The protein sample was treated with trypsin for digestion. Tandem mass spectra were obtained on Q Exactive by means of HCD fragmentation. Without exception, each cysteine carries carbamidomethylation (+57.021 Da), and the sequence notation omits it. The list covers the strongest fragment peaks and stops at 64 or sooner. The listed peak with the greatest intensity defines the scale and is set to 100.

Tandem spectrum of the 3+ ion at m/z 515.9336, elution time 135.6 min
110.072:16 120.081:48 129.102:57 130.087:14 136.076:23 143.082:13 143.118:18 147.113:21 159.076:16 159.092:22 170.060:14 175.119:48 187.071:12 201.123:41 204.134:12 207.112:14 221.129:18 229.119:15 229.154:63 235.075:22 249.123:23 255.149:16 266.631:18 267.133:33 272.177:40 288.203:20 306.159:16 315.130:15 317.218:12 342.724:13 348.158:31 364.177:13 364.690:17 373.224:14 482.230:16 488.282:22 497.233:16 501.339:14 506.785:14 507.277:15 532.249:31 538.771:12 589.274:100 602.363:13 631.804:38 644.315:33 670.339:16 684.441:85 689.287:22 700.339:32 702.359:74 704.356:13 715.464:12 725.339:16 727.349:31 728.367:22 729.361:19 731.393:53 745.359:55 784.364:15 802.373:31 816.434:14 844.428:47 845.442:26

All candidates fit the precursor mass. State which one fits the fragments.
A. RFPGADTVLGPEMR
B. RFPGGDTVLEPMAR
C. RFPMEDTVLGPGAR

Answer: A

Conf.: 0.99
Ion assignments: 120.081: imm F | 175.119: y1 | 266.631: y4^2 | 306.159: y2 | 364.177: b7-H2O^2 | 532.249: y4 | 589.274: y5 | 644.315: b6 | 702.359: y6 | 727.349: b7-H2O | 745.359: b7 | 816.434: a8 | 844.428: b8